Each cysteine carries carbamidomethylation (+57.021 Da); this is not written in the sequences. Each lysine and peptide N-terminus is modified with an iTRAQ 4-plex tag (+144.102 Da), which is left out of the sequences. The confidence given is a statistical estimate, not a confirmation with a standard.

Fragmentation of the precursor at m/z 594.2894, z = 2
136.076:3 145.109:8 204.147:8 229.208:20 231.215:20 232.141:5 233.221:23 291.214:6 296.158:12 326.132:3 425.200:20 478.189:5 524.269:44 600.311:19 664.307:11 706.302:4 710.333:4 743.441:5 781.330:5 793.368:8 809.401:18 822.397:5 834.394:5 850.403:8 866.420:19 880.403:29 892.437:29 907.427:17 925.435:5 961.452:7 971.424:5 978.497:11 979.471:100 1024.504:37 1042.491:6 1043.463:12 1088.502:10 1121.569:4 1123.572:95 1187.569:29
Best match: unknown
Precursor neutral mass: 1186.564 Da

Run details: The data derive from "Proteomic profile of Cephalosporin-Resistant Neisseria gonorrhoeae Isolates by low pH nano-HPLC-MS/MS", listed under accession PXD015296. Biological source: Neisseria gonorrhoeae. Experimental condition: material: cells; medium: GC agar; time: 20 h growth; extract: whole-cell lysate, tryptic peptides; itraq channels: reference strain ATCC 49226 (114) and three cephalosporin-resistant clinical isolates (115, 116, 117). Cleaved with trypsin. The data come from Q Exactive.